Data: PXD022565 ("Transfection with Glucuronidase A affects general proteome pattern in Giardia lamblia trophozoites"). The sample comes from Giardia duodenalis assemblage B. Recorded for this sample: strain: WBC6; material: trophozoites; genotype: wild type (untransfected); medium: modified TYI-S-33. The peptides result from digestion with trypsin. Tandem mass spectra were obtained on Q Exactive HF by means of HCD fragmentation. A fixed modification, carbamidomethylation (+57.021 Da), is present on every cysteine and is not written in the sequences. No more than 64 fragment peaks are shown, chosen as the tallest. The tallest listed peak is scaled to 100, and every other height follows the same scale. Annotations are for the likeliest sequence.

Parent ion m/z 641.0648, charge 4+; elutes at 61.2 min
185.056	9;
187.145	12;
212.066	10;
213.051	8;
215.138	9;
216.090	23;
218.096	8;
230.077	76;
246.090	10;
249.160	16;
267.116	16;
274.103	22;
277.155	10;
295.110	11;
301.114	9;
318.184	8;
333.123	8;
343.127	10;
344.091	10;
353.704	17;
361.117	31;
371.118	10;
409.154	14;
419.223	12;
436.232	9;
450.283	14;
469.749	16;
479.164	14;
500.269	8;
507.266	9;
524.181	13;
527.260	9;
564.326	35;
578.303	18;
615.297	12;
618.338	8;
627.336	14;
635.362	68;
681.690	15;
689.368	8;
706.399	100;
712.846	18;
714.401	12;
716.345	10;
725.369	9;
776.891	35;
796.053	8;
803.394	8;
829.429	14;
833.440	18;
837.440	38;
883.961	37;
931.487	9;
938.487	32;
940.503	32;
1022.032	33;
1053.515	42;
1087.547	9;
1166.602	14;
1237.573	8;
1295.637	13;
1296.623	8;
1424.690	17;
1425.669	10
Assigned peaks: y3 +FRK (450.283), y4 +N (564.326), y5 +A (635.362), y5^2 (318.184), y6 +A (706.399), y6^2 (353.704), y7 +M (837.440), y7^2 (419.223), y8 +T (938.487), y8^2 (469.749), y9 +D (1053.515), y9^2 (527.260), y10 +I (1166.602), y11 +E (1295.637), y12 +E (1424.690), y12^2 (712.846), y13^2 +K (776.891), y14^2 +I (833.440), y15^2 +T (883.961), y16^2 +L (940.503), y16^3 (627.336), y17^2 +Y (1022.032), y17^3 (681.690), y18^2 +M (1087.547), y18^3 (725.369), b3 +SAD (274.103), y5-17 (618.338), y6-17 (689.368), y16-18^2 (931.487), b4-17 (371.118), internal LT-28 (187.145), internal LT (215.138), internal NM-28 (218.096), internal DN (230.077), internal NM (246.090), internal YL-28 (249.160), internal MY-28 (267.116), internal YL (277.155), internal MY (295.110), internal ADN (301.114), internal DNM (361.117), internal NMY (409.154), internal IKEE (500.269), internal DNMY (524.181)
Putative peptide: SADNMYLTIKEEIDTMAANFRK
Est. probability: 0.99
Mods: none; Monoisotopic mass: 2560.2302 Da; Explained intensity: 81%; Precursor neutral mass: 2560.230 Da; Residues whose order the peaks leave open: S1-D3, F20-K22